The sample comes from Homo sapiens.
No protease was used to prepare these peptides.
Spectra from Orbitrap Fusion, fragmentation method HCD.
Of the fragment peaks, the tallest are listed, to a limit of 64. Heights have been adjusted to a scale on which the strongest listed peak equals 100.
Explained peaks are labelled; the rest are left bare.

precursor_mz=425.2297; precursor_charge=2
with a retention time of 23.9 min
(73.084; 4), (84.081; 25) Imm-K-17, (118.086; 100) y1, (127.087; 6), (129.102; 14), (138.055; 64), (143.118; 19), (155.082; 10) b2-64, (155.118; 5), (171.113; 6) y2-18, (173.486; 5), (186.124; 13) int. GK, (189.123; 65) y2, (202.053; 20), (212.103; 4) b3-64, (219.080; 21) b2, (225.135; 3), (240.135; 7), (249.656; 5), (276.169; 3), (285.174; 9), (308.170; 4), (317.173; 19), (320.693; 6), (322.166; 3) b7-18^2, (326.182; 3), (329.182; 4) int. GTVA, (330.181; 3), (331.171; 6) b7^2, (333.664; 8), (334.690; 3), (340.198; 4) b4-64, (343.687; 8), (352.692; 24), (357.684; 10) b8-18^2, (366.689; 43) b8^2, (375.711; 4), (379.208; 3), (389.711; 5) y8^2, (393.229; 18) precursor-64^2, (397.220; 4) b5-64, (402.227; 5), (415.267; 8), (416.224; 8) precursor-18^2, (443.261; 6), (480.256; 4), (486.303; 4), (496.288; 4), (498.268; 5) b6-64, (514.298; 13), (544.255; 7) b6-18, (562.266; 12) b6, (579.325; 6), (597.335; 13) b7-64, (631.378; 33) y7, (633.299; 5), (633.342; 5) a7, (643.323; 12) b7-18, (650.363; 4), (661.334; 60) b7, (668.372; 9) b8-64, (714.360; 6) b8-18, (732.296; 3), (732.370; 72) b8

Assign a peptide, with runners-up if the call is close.
AM[+15.9949]GKGTVAV
Probability correct: 0.99

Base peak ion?
The peak at m/z 118.086 is assigned to y1, which represents the last residue (V), charge 1+.